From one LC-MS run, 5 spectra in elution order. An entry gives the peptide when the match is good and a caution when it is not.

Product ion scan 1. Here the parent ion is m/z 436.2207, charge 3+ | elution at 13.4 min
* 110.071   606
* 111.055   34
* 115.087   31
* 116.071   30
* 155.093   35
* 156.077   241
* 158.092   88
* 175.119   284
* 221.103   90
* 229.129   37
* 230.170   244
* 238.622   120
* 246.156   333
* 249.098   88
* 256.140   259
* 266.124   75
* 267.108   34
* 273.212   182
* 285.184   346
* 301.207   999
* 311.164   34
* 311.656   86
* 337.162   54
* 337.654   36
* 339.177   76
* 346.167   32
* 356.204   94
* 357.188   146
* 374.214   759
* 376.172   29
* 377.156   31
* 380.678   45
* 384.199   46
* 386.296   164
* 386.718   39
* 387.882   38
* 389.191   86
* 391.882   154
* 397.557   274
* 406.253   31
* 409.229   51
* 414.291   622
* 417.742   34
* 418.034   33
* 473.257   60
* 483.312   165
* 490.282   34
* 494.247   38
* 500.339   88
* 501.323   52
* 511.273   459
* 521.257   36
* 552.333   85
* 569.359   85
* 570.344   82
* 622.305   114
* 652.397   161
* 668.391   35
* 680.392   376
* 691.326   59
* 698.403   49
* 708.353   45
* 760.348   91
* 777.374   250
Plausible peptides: {"(+229.16)-ALSS(+79.97)QHQAR": "highly likely, 95%"}
Protein's organism: Mus musculus
Ion assignments:
* 110.071   606 = Imm-H
* 111.055   34 = unassigned
* 115.087   31 = unassigned
* 116.071   30 = unassigned
* 155.093   35 = unassigned
* 156.077   241 = unassigned
* 158.092   88 = y1-NH3
* 175.119   284 = y1
* 221.103   90 = unassigned
* 229.129   37 = y2-NH3
* 230.170   244 = cleaved tag
* 238.622   120 = unassigned
* 246.156   333 = y2
* 249.098   88 = unassigned
* 256.140   259 = y4^2+
* 266.124   75 = int QH
* 267.108   34 = unassigned
* 273.212   182 = a1
* 285.184   346 = unassigned
* 301.207   999 = b1
* 311.164   34 = unassigned
* 311.656   86 = y5-NH3^2+
* 337.162   54 = int HQA
* 337.654   36 = unassigned
* 339.177   76 = unassigned
* 346.167   32 = unassigned
* 356.204   94 = y3-H2O
* 357.188   146 = y3-NH3
* 374.214   759 = y3
* 376.172   29 = unassigned
* 377.156   31 = unassigned
* 380.678   45 = unassigned
* 384.199   46 = unassigned
* 386.296   164 = a2
* 386.718   39 = unassigned
* 387.882   38 = unassigned
* 389.191   86 = unassigned
* 391.882   154 = unassigned
* 397.557   274 = unassigned
* 406.253   31 = unassigned
* 409.229   51 = unassigned
* 414.291   622 = b2
* 417.742   34 = unassigned
* 418.034   33 = unassigned
* 473.257   60 = unassigned
* 483.312   165 = b3-H2O
* 490.282   34 = unassigned
* 494.247   38 = y4-NH3
* 500.339   88 = unassigned
* 501.323   52 = b3
* 511.273   459 = y4
* 521.257   36 = unassigned
* 552.333   85 = unassigned
* 569.359   85 = unassigned
* 570.344   82 = b4-H3PO4
* 622.305   114 = y5-NH3
* 652.397   161 = unassigned
* 668.391   35 = unassigned
* 680.392   376 = unassigned
* 691.326   59 = unassigned
* 698.403   49 = b5-H3PO4
* 708.353   45 = y6-H3PO4
* 760.348   91 = unassigned
* 777.374   250 = unassigned

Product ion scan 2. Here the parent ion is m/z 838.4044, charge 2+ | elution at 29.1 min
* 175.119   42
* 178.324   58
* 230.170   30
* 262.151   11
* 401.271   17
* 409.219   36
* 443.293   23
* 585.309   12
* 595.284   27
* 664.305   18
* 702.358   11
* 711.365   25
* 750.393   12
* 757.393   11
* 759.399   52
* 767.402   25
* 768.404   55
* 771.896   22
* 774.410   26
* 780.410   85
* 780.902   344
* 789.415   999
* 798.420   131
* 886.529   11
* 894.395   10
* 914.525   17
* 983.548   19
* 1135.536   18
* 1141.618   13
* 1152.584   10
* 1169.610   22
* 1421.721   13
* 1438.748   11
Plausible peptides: {"(+229.16)-GRLQTES(+79.97)GEFSR": "almost certain, 99%"}
Protein's organism: Mus musculus
Ion assignments:
* 175.119   42 = y1
* 178.324   58 = unassigned
* 230.170   30 = cleaved tag
* 262.151   11 = y2
* 401.271   17 = unassigned
* 409.219   36 = y3
* 443.293   23 = b2
* 585.309   12 = b9-H3PO4^2+
* 595.284   27 = y5
* 664.305   18 = y6-H3PO4
* 702.358   11 = b11-H3PO4^2+
* 711.365   25 = unassigned
* 750.393   12 = unassigned
* 757.393   11 = unassigned
* 759.399   52 = unassigned
* 767.402   25 = unassigned
* 768.404   55 = unassigned
* 771.896   22 = unassigned
* 774.410   26 = unassigned
* 780.410   85 = unassigned
* 780.902   344 = unassigned
* 789.415   999 = prec-H3PO4^2+
* 798.420   131 = unassigned
* 886.529   11 = a6
* 894.395   10 = y8-H3PO4
* 914.525   17 = b6
* 983.548   19 = b7-H3PO4
* 1135.536   18 = y10-H3PO4
* 1141.618   13 = unassigned
* 1152.584   10 = unassigned
* 1169.610   22 = b9-H3PO4
* 1421.721   13 = unassigned
* 1438.748   11 = unassigned

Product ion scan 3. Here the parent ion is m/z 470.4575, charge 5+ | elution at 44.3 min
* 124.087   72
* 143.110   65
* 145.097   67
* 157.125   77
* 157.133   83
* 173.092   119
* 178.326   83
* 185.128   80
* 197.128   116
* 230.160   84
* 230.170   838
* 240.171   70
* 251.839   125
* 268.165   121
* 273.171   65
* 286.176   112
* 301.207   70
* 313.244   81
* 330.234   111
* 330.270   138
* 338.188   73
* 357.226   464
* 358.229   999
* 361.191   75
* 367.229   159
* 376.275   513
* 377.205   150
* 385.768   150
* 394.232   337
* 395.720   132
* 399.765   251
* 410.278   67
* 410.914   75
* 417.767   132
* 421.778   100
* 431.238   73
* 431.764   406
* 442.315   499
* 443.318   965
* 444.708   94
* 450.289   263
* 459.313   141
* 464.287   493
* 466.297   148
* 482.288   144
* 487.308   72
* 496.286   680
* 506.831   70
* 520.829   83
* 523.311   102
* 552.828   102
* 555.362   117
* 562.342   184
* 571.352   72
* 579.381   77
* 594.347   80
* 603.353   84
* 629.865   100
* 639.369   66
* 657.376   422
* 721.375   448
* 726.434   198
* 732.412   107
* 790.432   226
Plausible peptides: {"(+229.16)-M(+15.99)QK(+229.16)EITALAPS(+79.97)TM(+15.99)K(+229.16)": "more likely than not, 65%", "(+229.16)-M(+15.99)QK(+229.16)EITALAPST(+79.97)M(+15.99)K(+229.16)": "less likely, 30%"}
These differ only in where the modification sits.
Ion assignments (top candidate):
* 124.087   72 = unassigned
* 143.110   65 = unassigned
* 145.097   67 = unassigned
* 157.125   77 = unassigned
* 157.133   83 = unassigned
* 173.092   119 = unassigned
* 178.326   83 = unassigned
* 185.128   80 = unassigned
* 197.128   116 = unassigned
* 230.160   84 = unassigned
* 230.170   838 = cleaved tag
* 240.171   70 = unassigned
* 251.839   125 = unassigned
* 268.165   121 = int ITA-H2O
* 273.171   65 = unassigned
* 286.176   112 = int ITA
* 301.207   70 = unassigned
* 313.244   81 = unassigned
* 330.234   111 = unassigned
* 330.270   138 = unassigned
* 338.188   73 = unassigned
* 357.226   464 = unassigned
* 358.229   999 = unassigned
* 361.191   75 = unassigned
* 367.229   159 = unassigned
* 376.275   513 = y1
* 377.205   150 = b1
* 385.768   150 = unassigned
* 394.232   337 = unassigned
* 395.720   132 = y5-H3PO4^2+
* 399.765   251 = unassigned
* 410.278   67 = unassigned
* 410.914   75 = unassigned
* 417.767   132 = unassigned
* 421.778   100 = unassigned
* 431.238   73 = y6-H3PO4^2+
* 431.764   406 = b3^2+
* 442.315   499 = unassigned
* 443.318   965 = unassigned
* 444.708   94 = y5^2+
* 450.289   263 = unassigned
* 459.313   141 = y2-CH4SO
* 464.287   493 = unassigned
* 466.297   148 = unassigned
* 482.288   144 = unassigned
* 487.308   72 = unassigned
* 496.286   680 = b4^2+
* 506.831   70 = unassigned
* 520.829   83 = unassigned
* 523.311   102 = y2
* 552.828   102 = b5^2+
* 555.362   117 = unassigned
* 562.342   184 = unassigned
* 571.352   72 = unassigned
* 579.381   77 = unassigned
* 594.347   80 = b6-H2O^2+
* 603.353   84 = b6^2+
* 629.865   100 = b7-H2O^2+
* 639.369   66 = unassigned
* 657.376   422 = unassigned
* 721.375   448 = unassigned
* 726.434   198 = unassigned
* 732.412   107 = unassigned
* 790.432   226 = y5-H3PO4

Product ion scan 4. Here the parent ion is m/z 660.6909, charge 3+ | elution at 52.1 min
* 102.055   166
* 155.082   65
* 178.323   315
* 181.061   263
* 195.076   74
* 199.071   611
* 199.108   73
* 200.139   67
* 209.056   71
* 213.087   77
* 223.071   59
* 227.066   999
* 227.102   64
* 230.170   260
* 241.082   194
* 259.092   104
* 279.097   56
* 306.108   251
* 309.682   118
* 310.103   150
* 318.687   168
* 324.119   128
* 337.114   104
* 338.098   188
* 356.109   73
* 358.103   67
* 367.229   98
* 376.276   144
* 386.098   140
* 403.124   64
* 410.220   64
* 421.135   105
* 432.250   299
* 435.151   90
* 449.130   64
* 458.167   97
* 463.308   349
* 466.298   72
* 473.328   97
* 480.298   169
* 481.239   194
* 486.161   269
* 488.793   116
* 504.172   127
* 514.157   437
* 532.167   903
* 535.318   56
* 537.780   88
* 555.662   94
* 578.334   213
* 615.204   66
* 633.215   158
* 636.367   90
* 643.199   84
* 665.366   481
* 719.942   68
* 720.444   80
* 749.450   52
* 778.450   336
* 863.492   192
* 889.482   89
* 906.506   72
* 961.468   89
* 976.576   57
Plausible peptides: {"(+229.16)-HVS(+79.97)TLNIQLSDSK(+229.16)": "more likely than not, 65%", "(+229.16)-HVST(+79.97)LNIQLSDSK(+229.16)": "less likely, 30%"}
These differ only in where the modification sits.
Protein's organism: Mus musculus
Ion assignments (top candidate):
* 102.055   166 = unassigned
* 155.082   65 = unassigned
* 178.323   315 = unassigned
* 181.061   263 = unassigned
* 195.076   74 = unassigned
* 199.071   611 = unassigned
* 199.108   73 = unassigned
* 200.139   67 = unassigned
* 209.056   71 = unassigned
* 213.087   77 = unassigned
* 223.071   59 = unassigned
* 227.066   999 = unassigned
* 227.102   64 = unassigned
* 230.170   260 = cleaved tag
* 241.082   194 = unassigned
* 259.092   104 = unassigned
* 279.097   56 = unassigned
* 306.108   251 = unassigned
* 309.682   118 = unassigned
* 310.103   150 = unassigned
* 318.687   168 = b4-H3PO4^2+
* 324.119   128 = unassigned
* 337.114   104 = unassigned
* 338.098   188 = unassigned
* 356.109   73 = unassigned
* 358.103   67 = unassigned
* 367.229   98 = b1
* 376.276   144 = y1
* 386.098   140 = unassigned
* 403.124   64 = unassigned
* 410.220   64 = unassigned
* 421.135   105 = unassigned
* 432.250   299 = b6-H3PO4^2+
* 435.151   90 = unassigned
* 449.130   64 = unassigned
* 458.167   97 = unassigned
* 463.308   349 = y2
* 466.298   72 = b2
* 473.328   97 = unassigned
* 480.298   169 = unassigned
* 481.239   194 = b6^2+
* 486.161   269 = unassigned
* 488.793   116 = b7-H3PO4^2+
* 504.172   127 = unassigned
* 514.157   437 = unassigned
* 532.167   903 = unassigned
* 535.318   56 = b3-H3PO4
* 537.780   88 = b7^2+
* 555.662   94 = unassigned
* 578.334   213 = y3
* 615.204   66 = unassigned
* 633.215   158 = unassigned
* 636.367   90 = b4-H3PO4
* 643.199   84 = unassigned
* 665.366   481 = y4
* 719.942   68 = unassigned
* 720.444   80 = unassigned
* 749.450   52 = b5-H3PO4
* 778.450   336 = y5
* 863.492   192 = b6-H3PO4
* 889.482   89 = y6-NH3
* 906.506   72 = y6
* 961.468   89 = b6
* 976.576   57 = b7-H3PO4

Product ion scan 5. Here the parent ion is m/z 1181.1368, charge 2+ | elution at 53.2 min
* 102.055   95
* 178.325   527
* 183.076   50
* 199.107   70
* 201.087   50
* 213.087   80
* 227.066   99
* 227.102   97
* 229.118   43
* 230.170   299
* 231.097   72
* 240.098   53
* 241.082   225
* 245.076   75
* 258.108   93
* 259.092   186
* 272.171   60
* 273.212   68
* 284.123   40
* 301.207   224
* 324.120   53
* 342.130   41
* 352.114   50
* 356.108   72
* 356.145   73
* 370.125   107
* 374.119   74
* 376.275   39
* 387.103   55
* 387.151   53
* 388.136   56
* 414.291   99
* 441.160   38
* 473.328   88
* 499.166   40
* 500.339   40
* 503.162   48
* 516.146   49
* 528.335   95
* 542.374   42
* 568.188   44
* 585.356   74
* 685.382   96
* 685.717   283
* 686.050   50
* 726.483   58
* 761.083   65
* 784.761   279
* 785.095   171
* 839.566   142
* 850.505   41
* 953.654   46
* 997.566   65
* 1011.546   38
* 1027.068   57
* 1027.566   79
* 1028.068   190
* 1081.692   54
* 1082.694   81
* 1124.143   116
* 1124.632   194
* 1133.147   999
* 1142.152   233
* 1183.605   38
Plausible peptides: {"(+229.16)-AINGPTS(+79.97)ASGDEIPK(+229.16)LPR": "less likely, 35%", "(+229.16)-AINGPTSAS(+79.97)GDEIPK(+229.16)LPR": "less likely, 30%", "(+229.16)-AINGPT(+79.97)SASGDEIPK(+229.16)LPR": "less likely, 25%"}
These differ only in where the modification sits.
Protein's organism: Mus musculus
Ion assignments (top candidate):
* 102.055   95 = Imm-E
* 178.325   527 = unassigned
* 183.076   50 = unassigned
* 199.107   70 = unassigned
* 201.087   50 = unassigned
* 213.087   80 = unassigned
* 227.066   99 = unassigned
* 227.102   97 = unassigned
* 229.118   43 = unassigned
* 230.170   299 = cleaved tag
* 231.097   72 = unassigned
* 240.098   53 = unassigned
* 241.082   225 = unassigned
* 245.076   75 = unassigned
* 258.108   93 = unassigned
* 259.092   186 = unassigned
* 272.171   60 = y2
* 273.212   68 = a1
* 284.123   40 = unassigned
* 301.207   224 = b1
* 324.120   53 = unassigned
* 342.130   41 = unassigned
* 352.114   50 = unassigned
* 356.108   72 = unassigned
* 356.145   73 = unassigned
* 370.125   107 = unassigned
* 374.119   74 = unassigned
* 376.275   39 = unassigned
* 387.103   55 = unassigned
* 387.151   53 = unassigned
* 388.136   56 = unassigned
* 414.291   99 = b2
* 441.160   38 = unassigned
* 473.328   88 = unassigned
* 499.166   40 = unassigned
* 500.339   40 = a3
* 503.162   48 = unassigned
* 516.146   49 = unassigned
* 528.335   95 = b3
* 542.374   42 = unassigned
* 568.188   44 = unassigned
* 585.356   74 = b4
* 685.382   96 = unassigned
* 685.717   283 = unassigned
* 686.050   50 = unassigned
* 726.483   58 = unassigned
* 761.083   65 = unassigned
* 784.761   279 = unassigned
* 785.095   171 = unassigned
* 839.566   142 = y5
* 850.505   41 = unassigned
* 953.654   46 = unassigned
* 997.566   65 = unassigned
* 1011.546   38 = unassigned
* 1027.068   57 = unassigned
* 1027.566   79 = unassigned
* 1028.068   190 = unassigned
* 1081.692   54 = y7
* 1082.694   81 = unassigned
* 1124.143   116 = unassigned
* 1124.632   194 = unassigned
* 1133.147   999 = unassigned
* 1142.152   233 = unassigned
* 1183.605   38 = unassigned

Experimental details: Taxonomy: Mus musculus. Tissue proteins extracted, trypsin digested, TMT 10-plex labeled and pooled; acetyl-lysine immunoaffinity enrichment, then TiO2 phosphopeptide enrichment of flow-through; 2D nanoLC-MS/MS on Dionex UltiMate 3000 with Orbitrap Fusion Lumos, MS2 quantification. Recorded for this sample: strain: C57BL/6J; material: quadriceps muscle; extract: TiO2 phosphopeptide enrichment (acetyl-lysine flow-through); sex: male; mixed groups: young, aged, aged + Corylin, pooled reference. Cleaved with trypsin. Instrument used: Orbitrap Fusion Lumos.